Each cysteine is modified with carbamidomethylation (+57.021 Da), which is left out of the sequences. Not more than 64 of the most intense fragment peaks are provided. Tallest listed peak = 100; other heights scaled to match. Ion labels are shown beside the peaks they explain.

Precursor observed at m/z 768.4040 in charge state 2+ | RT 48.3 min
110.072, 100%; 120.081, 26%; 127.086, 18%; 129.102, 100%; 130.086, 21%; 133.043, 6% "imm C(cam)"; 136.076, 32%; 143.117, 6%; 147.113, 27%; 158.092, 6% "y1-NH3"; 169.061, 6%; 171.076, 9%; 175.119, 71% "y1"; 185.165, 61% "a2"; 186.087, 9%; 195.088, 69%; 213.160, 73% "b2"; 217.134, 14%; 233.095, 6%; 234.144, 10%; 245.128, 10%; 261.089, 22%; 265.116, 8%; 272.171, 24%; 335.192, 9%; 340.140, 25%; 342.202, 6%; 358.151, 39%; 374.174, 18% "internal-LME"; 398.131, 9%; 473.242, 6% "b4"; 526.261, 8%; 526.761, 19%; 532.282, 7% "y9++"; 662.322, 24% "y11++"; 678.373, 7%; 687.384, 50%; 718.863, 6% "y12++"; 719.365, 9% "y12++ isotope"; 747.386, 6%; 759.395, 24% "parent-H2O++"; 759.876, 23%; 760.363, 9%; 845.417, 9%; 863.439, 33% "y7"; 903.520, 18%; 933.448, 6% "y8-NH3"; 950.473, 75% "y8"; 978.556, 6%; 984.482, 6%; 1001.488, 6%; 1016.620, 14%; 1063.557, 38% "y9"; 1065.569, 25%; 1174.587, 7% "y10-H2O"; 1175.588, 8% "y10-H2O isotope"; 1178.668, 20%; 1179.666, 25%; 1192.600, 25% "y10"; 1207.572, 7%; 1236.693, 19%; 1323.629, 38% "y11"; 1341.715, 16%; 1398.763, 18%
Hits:
- VLMELSGCTLKER 90%
Modifications: only the fixed ones | Formula: C64H114N18O21S2 | Precursor error: +5.7 ppm | Cleavages seen: 7 of 12 | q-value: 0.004 | Species: Dreissena polymorpha | Residues whose order the peaks leave open: G7-E12

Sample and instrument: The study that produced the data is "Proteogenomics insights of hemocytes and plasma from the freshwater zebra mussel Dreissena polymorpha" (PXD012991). Sample organism: Dreissena polymorpha. Enzyme: trypsin. Instrument: Q Exactive.